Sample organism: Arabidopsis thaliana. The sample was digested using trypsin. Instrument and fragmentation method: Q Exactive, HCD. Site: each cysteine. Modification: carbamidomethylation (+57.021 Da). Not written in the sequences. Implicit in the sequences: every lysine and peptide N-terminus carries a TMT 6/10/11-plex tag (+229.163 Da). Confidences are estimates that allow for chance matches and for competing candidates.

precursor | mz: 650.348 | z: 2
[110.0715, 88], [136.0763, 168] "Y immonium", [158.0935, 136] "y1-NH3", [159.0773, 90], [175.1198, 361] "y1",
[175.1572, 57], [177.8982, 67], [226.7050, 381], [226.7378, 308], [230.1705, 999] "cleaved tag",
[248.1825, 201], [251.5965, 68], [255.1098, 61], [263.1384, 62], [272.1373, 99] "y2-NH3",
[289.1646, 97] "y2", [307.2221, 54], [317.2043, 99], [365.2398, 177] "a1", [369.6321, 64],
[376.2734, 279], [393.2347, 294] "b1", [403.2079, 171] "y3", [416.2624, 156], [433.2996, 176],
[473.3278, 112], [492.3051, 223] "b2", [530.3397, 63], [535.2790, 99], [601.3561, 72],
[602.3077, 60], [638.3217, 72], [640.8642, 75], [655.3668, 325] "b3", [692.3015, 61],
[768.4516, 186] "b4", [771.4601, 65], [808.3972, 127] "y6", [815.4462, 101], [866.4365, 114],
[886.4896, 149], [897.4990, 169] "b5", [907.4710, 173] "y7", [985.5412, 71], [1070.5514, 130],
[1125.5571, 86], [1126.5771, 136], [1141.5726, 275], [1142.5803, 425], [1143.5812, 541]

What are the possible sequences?
YVYIENNR [fairly high]

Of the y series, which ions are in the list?
y1, y2, y3, y6 and y7.

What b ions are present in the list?
b1, b2, b3, b4 and b5.

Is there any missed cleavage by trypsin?
It has none.